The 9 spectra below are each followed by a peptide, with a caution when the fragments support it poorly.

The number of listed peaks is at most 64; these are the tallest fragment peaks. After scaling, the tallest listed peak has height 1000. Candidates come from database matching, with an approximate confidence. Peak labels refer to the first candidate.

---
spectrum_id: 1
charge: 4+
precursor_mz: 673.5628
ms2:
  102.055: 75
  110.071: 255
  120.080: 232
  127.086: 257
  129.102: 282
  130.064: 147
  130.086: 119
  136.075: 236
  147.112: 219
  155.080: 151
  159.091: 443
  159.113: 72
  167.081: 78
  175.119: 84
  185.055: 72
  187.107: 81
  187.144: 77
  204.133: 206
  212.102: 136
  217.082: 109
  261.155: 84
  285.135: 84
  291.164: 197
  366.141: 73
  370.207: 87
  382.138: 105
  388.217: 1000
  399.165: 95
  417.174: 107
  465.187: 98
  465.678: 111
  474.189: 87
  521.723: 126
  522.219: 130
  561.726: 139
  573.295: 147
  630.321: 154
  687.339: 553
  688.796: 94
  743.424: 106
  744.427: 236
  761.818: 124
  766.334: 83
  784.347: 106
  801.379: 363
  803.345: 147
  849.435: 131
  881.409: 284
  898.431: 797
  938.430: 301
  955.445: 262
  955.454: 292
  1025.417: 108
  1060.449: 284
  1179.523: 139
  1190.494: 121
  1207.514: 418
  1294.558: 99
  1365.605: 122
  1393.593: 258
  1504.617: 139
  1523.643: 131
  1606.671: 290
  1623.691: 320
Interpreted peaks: E immonium = 102.055, H immonium = 110.071, F immonium = 120.080, int(GP-CO) = 127.086, y1-H2O = 129.102, y1-NH3 = 130.086, y1 = 147.112, int(GP) = 155.080, W immonium = 159.091, y2-NH3 = 187.107, y2 = 204.133, int(PN) = 212.102, y3 = 291.164, y4-H2O = 370.207, y4 = 388.217, int(WET-H2O) = 399.165, int(WET) = 417.174, b10-H2O(2+) = 465.187, b10-NH3(2+) = 465.678, b10(2+) = 474.189, b11-H2O(2+) = 521.723, b11-NH3(2+) = 522.219, y6 = 573.295, y7 = 630.321, y8 = 687.339, b14(2+) = 761.818, y9-NH3 = 784.347, y9 = 801.379, b15-H2O(2+) = 803.345, y10-NH3 = 881.409, y10 = 898.431, y11-NH3 = 938.430, y11 = 955.454, b11 = 1060.449, a12 = 1179.523, b12-NH3 = 1190.494, b12 = 1207.514, a13 = 1365.605, b13 = 1393.593, b14-H2O = 1504.617, b15-NH3 = 1606.671, b15 = 1623.691
Candidates:
1) NN[+0.9840]GGGHANHSLFWETIGPNGGGQPSGK (confidence 85%)
2) NNGGGHAN[+0.9840]HSLFWETIGPNGGGQPSGK (confidence 10%)
3) N[+0.9840]NGGGHANHSLFWETIGPNGGGQPSGK (confidence 5%)
Mass error: -0.0 ppm | Intensity explained: 79%

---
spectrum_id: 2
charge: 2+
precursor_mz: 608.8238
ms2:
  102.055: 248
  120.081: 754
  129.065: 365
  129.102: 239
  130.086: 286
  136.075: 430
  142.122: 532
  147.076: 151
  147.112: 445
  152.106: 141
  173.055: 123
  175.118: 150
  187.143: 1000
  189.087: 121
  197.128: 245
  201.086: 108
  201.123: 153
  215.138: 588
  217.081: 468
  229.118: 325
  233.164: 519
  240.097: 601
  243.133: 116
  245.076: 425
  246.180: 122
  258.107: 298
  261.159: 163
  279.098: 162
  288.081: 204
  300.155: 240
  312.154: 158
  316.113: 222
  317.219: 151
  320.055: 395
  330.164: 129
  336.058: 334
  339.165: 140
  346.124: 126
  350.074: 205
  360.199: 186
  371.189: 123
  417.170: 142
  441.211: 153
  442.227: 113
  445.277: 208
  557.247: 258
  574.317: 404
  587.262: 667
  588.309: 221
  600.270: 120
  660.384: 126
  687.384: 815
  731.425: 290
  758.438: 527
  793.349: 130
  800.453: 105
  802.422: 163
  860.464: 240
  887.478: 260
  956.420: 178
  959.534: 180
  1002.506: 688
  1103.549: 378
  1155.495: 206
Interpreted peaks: nothing assigned
Candidates: none found

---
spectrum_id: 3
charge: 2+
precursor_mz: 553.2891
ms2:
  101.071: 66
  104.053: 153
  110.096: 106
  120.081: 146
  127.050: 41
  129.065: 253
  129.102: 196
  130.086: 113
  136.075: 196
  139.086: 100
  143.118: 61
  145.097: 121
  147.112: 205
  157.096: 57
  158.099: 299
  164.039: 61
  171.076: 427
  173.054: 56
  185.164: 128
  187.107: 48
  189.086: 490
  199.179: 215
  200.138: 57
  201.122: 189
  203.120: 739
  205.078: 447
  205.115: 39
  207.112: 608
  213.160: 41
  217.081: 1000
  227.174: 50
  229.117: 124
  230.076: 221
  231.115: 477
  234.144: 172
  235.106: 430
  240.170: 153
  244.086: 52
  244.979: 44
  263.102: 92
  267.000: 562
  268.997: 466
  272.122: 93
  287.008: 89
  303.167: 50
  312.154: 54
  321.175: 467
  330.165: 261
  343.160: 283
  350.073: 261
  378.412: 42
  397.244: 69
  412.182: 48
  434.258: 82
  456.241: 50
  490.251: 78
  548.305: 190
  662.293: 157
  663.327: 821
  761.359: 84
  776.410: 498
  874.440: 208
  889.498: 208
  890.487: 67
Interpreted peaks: y1-H2O = 129.102, y1-NH3 = 130.086, y1 = 147.112, a2 = 189.086, b2 = 217.081, y2 = 234.144, y3-H2O = 303.167, b3-H2O = 312.154, y3 = 321.175, b3 = 330.165, int(IN[+0.9840]N) = 343.160, y4 = 434.258, int(LIN[+0.9840]N) = 456.241, y5 = 548.305, y6 = 663.327, y7 = 776.410, y8 = 889.498
Candidates:
1) TDLIN[+0.9840]NISSK (confidence 95%)
Mass error: -2.4 ppm | Intensity explained: 38% | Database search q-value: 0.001

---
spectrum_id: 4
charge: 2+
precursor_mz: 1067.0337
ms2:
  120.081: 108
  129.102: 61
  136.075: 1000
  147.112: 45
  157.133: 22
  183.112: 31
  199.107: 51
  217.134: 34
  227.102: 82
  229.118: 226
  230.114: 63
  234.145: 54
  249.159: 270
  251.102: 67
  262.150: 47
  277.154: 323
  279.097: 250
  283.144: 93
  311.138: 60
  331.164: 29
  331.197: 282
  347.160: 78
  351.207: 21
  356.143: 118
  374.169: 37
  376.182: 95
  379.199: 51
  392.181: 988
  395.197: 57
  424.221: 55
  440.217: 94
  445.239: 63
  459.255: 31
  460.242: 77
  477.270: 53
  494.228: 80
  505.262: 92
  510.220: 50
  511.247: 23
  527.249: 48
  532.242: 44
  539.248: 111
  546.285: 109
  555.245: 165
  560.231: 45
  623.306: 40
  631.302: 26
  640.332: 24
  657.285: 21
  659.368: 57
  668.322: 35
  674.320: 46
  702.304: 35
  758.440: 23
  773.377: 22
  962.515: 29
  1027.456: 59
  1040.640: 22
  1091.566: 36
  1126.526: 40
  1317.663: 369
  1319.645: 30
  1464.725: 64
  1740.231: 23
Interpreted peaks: F immonium = 120.081, y1-H2O = 129.102, Y immonium = 136.075, y1 = 147.112, int(PE-CO) = 199.107, int(PE) = 227.102, b2 = 229.118, y2 = 234.145, int(YL-CO) = 249.159, int(DY-CO) = 251.102, int(YL) = 277.154, int(DY) = 279.097, int(YF-CO) = 283.144, int(YF) = 311.138, y3 = 331.197, int(PEE) = 356.143, b3-H2O = 374.169, b3 = 392.181, int(LYF) = 424.221, int(YLY) = 440.217, y4 = 445.239, a4 = 477.270, b4 = 505.262, y5 = 546.285, int(DYLY) = 555.245, int(PEEGF) = 560.231, a5 = 640.332, y6 = 659.368, b5 = 668.322, y7 = 758.440, y9 = 962.515, y10 = 1091.566, y12 = 1317.663, y13 = 1464.725
Candidates:
1) IDYLYFPEEGFVITNPSK selected as M+1 (confidence 99%)
Intensity explained: 80% | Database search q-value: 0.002

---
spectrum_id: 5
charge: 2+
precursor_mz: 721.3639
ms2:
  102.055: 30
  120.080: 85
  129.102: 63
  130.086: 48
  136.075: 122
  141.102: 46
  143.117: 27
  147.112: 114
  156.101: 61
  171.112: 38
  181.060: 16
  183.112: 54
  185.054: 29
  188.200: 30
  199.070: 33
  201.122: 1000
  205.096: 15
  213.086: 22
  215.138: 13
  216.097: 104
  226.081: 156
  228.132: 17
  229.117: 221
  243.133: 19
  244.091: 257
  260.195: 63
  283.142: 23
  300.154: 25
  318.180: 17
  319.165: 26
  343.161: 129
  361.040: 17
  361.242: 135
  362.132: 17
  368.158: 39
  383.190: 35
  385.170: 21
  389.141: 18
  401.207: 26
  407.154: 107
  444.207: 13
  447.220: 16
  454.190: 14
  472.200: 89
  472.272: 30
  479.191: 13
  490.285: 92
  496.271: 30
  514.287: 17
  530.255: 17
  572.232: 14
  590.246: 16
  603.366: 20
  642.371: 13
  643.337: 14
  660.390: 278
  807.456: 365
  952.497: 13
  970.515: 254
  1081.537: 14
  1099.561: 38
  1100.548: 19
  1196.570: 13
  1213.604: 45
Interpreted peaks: nothing assigned
Candidates: none found

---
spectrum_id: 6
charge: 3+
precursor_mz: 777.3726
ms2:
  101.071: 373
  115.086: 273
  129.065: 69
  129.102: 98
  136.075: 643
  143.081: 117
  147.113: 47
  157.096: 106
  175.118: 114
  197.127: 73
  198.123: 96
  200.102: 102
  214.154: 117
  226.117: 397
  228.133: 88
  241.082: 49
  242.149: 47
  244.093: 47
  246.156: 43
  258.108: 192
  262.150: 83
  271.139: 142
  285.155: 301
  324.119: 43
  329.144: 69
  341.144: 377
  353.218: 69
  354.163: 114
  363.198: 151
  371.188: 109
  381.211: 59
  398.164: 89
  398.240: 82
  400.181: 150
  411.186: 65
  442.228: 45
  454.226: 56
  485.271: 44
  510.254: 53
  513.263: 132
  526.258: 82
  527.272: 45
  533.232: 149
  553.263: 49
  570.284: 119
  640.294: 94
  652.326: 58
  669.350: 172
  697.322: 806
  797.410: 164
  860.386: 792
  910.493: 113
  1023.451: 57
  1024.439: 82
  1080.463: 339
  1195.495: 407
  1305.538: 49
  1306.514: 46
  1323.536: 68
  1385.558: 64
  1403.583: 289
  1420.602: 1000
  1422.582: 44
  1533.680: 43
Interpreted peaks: Q immonium = 101.071, a2 = 115.086, int(GV-CO) = 129.102, Y immonium = 136.075, b2 = 143.081, int(GV) = 157.096, y1 = 175.118, int(PQ-CO) = 198.123, int(AQ) = 200.102, int(QI-CO) = 214.154, int(PQ) = 226.117, int(VQ) = 228.133, int(QI) = 242.149, int(QD) = 244.093, int(QE) = 258.108, y2 = 262.150, b3 = 271.139, int(GVQ) = 285.155, int(AQE) = 329.144, int(PQD) = 341.144, y3 = 363.198, int(QEL) = 371.188, int(PQDG) = 398.164, int(LGVQ) = 398.240, b4 = 400.181, int(AQEL) = 442.228, int(IPQD) = 454.226, a5 = 485.271, b5 = 513.263, y4 = 526.258, b6-NH3 = 553.263, b6 = 570.284, y5 = 640.294, b7-NH3 = 652.326, b7 = 669.350, y6 = 697.322, b8 = 797.410, y7 = 860.386, b9 = 910.493, y8 = 1023.451, y9 = 1080.463, y10 = 1195.495, y11-H2O = 1305.538, y11-NH3 = 1306.514, y11 = 1323.536, y12-NH3 = 1403.583, y12 = 1420.602, y13 = 1533.680
Candidates:
1) AAQELGVQIPQDGYYGNYTSR (confidence 99%)
Mass error: -0.7 ppm | Intensity explained: 90% | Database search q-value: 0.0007

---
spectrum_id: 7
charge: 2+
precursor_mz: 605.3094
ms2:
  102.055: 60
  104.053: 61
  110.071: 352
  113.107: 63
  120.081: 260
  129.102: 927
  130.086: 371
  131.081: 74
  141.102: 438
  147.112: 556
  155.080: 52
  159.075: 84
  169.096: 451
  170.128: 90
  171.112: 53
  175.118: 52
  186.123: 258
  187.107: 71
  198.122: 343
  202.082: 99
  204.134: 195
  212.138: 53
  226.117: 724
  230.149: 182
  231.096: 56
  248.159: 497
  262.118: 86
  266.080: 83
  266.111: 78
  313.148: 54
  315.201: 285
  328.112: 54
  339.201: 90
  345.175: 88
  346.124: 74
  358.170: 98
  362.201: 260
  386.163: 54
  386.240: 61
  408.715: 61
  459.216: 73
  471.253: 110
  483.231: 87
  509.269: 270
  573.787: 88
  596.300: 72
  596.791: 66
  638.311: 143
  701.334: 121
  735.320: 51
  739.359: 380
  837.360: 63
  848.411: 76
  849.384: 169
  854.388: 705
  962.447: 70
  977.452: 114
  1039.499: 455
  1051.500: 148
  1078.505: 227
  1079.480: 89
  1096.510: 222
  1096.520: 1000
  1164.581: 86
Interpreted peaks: E immonium = 102.055, F immonium = 120.081, y1-H2O = 129.102, y1-NH3 = 130.086, y1 = 147.112, b2 = 171.112, y2-H2O = 230.149, int(TE) = 231.096, y2 = 248.159, int(FN) = 262.118, int(DTE-H2O) = 328.112, b3-NH3 = 339.201, y3-NH3 = 345.175, int(DTE) = 346.124, int(GK[+57.0215]D) = 358.170, y3 = 362.201, int(GK[+57.0215]DT) = 459.216, b4 = 471.253, y4 = 509.269, prec-H2O(2+) = 596.300, prec-NH3(2+) = 596.791, y5 = 638.311, y6 = 739.359, y7-NH3 = 837.360, b7 = 848.411, y7 = 854.388, b8 = 962.447, y8 = 1039.499, y9-H2O = 1078.505, y9 = 1096.520
Candidates:
1) IGK[+57.0215]DTEFNTK (confidence 75%)

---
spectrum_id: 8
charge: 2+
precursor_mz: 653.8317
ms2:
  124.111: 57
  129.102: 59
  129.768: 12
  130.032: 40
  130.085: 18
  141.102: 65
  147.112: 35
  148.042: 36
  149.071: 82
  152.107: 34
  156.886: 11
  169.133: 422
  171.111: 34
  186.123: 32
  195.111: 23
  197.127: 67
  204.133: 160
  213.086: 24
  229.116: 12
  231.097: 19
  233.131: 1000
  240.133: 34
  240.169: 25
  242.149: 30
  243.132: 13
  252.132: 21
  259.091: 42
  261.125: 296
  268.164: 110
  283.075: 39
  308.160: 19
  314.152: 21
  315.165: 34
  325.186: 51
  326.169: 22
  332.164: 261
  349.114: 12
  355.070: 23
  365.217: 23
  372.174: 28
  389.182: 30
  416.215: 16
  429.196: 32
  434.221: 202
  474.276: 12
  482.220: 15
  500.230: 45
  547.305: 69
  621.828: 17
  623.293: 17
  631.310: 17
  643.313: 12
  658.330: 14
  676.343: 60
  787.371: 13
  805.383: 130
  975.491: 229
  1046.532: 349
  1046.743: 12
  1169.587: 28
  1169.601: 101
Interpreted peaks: nothing assigned
Candidates: none found

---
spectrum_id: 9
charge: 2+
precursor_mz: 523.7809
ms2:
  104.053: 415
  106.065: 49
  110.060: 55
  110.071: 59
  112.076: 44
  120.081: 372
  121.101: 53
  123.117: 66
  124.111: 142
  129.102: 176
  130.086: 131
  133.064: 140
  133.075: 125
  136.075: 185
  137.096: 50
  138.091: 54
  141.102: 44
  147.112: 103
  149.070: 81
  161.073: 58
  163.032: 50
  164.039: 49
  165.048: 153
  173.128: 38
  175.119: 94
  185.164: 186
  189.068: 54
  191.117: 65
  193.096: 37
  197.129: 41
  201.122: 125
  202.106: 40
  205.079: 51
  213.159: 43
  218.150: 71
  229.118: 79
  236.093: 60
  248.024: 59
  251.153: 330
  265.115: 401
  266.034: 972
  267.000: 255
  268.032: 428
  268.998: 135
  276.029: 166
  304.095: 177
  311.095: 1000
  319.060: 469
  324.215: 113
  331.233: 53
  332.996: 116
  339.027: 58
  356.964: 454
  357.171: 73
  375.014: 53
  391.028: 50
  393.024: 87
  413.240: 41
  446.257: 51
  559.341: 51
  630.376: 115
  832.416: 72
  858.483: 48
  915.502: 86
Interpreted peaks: nothing assigned
Candidates: unidentified

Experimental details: Protein digestion was performed with trypsin. Acquisition instrument: Q Exactive. The peak lists were processed by MaxQuant, which moves fragments of known charge to their 1+ m/z.